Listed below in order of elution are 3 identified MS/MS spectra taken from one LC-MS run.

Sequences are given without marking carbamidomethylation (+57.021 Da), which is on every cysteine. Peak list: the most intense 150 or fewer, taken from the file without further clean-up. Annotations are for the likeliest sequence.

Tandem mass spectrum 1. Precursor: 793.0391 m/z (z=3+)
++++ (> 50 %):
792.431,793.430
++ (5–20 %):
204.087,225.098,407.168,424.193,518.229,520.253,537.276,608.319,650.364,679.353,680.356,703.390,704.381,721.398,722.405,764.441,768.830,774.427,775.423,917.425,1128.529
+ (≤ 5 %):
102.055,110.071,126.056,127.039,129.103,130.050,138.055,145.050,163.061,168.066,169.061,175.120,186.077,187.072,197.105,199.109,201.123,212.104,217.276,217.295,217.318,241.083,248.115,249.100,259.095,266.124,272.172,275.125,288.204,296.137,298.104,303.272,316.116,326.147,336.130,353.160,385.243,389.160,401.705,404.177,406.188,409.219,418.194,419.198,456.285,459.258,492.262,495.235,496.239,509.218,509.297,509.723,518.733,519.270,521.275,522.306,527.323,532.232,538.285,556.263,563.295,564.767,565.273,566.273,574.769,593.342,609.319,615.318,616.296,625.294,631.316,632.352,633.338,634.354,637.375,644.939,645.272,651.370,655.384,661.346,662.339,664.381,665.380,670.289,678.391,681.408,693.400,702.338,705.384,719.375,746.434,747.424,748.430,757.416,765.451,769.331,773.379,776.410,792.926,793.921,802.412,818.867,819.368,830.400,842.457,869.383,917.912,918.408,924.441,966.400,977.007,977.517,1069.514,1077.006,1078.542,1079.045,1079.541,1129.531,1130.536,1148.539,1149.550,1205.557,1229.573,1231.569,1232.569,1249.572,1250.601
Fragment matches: 459.26 = y5+, 702.34 = y8+ +AGN[Deamidated], 773.38 = y9+ +A, 830.40 = y10+ +G, 917.43 = y11+ +S, 1128.53 = y13+ +PN, 564.77 = y13++, 1229.57 = y14+ +T, 1077.01 = y23++, 225.10 = b2+ +SH, 326.15 = b3+ +T, 404.18 = b8++, 518.23 = b10++ +LD, 1148.54 = b11+ +I, 574.77 = b11++, 1249.57 = b12+ +T, 625.29 = b12++, 129.10 = y1-H2O+, 509.22 = b10-H2O++, 1231.57 = b12-H2O+, 616.30 = b12-H2O++, 197.11 = a2+, 102.06 = immonium E, 110.07 = immonium H, 509.72 = b10-H2O++ isotope, 518.73 = b10++ isotope, 565.27 = y13++ isotope, 1129.53 = y13+ isotope, 1130.54 = y13+ 2nd isotope, 1149.55 = b11+ isotope, 1232.57 = b12-H2O+ isotope
Call: SHTSEGAHLDITPNSGAAGN[Deamidated]SAGPK
How sure: very strong, 98%
Alternatives: -
Precursor error: +0.5 ppm | Explained intensity: 15% | Protein match: Protein NDRG1 (NDRG1, Q92597) | Order not shown by the fragments: S1-H2, S4-H8, L9-D10, P13-N14, A18-N20, S21-K25

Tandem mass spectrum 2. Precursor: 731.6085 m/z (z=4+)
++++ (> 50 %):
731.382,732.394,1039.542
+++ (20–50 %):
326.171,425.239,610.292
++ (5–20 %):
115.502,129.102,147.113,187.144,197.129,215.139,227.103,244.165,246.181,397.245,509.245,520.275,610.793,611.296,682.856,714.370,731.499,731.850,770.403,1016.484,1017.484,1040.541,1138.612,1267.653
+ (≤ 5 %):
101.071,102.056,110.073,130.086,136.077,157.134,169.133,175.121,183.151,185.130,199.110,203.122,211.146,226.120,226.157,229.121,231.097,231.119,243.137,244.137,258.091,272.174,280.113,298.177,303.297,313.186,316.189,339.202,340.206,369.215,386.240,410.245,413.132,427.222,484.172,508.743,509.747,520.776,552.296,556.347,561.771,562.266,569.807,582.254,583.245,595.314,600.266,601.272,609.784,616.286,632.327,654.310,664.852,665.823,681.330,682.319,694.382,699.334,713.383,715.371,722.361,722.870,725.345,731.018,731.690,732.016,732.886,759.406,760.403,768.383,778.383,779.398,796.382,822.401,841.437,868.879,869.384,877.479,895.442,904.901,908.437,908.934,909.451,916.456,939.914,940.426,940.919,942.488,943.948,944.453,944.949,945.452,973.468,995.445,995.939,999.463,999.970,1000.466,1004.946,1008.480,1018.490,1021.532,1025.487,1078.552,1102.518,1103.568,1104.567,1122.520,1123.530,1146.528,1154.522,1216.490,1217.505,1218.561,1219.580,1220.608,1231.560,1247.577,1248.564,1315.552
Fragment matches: 147.11 = y1+ +K, 556.35 = y5+, 877.48 = y8+ +PHS, 1103.57 = y10+ +PE, 552.30 = y10++, 664.85 = y13++ +GPA, 822.40 = y16++ +GEE, 908.44 = y18++ +GD, 943.95 = y19++ +A, 600.27 = b6+, 699.33 = b7+ +V, 796.38 = b8+ +P, 129.10 = y1-H2O+, 130.09 = y1-NH3+, 313.19 = y6-H2O++, 999.46 = y20-NH3++, 1267.65 = y26-NH3++, 413.13 = b4-NH3+, 484.17 = b5-NH3+, 582.25 = b6-H2O+, 583.25 = b6-NH3+, 681.33 = b7-H2O+, 778.38 = b8-H2O+, 101.07 = a1+, 102.06 = immonium E, 110.07 = immonium H, 601.27 = b6+ isotope, 908.93 = y18++ isotope, 944.45 = y19++ isotope, 944.95 = y19++ 2nd isotope, 945.45 = y19++ 3rd isotope, 999.97 = y20-NH3++ isotope, 1000.47 = y20-NH3++ 2nd isotope, 1104.57 = y10+ isotope
Call: QEN[Deamidated]GAVVPLQAGDGEEGPAPEPHSPPSKK
How sure: strong, 85%
Alternatives: -
Precursor error: +1.8 ppm | Explained intensity: 10% | Protein match: Proline-rich transmembrane protein 2 (PRRT2, Q7Z6L0) | Order not shown by the fragments: Q1-V6, L9-Q10, G12-D13, G14-E16, G17-A19, P20-E21, P22-S24, P25-K28

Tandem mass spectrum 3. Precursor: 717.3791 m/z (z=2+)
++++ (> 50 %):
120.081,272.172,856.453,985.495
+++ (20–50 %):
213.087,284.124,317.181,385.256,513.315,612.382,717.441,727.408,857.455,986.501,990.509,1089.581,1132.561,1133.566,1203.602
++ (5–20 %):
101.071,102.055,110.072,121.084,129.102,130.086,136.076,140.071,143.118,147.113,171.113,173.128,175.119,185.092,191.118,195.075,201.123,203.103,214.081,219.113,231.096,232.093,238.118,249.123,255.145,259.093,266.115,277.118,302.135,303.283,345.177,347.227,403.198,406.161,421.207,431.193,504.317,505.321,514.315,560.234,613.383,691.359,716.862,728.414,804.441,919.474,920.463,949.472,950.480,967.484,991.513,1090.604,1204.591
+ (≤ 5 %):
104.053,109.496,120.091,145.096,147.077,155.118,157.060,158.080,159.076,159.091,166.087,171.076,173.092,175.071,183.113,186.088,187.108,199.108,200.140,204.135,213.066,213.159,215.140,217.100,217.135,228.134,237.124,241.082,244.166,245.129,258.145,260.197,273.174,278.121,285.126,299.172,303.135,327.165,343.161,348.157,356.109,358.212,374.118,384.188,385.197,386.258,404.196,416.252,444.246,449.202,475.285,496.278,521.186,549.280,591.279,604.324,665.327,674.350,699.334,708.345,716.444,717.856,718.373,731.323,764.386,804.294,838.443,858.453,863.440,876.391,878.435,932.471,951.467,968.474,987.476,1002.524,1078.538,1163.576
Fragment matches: 147.11 = y1+ +K, 260.20 = y2+ +L, 347.23 = y3+ +S, 475.29 = y4+ +Q, 604.32 = y5+ +E, 691.36 = y6+ +S, 804.44 = y7+ +L, 919.47 = y8+ +D, 990.51 = y9+ +A, 1089.58 = y10+ +V, 175.07 = b2+ +SS, 232.09 = b3+ +G, 345.18 = b4+ +I, 444.25 = b5+ +V, 129.10 = y1-H2O+, 130.09 = y1-NH3+, 157.06 = b2-H2O+, 214.08 = b3-H2O+, 327.17 = b4-H2O+, 147.08 = a2+, 317.18 = a4+, 416.25 = a5+, 101.07 = immonium Q, 102.06 = immonium E, 991.51 = y9+ isotope
Call: SSGIVADLSEQSLK
How sure: strong, 90%
Alternatives: -
Precursor error: +1.9 ppm | Explained intensity: 15% | Protein match: Protein phosphatase 1 regulatory subunit 7 (PPP1R7, Q15435) | Order not shown by the fragments: none

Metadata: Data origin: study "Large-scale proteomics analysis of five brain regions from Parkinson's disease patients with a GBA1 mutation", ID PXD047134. Source organism: Homo sapiens. Recorded for this sample: material: brain tissue; clinical group: control. Enzyme used for proteolysis: trypsin. Precursors were fragmented using HCD; instrument: Q Exactive HF.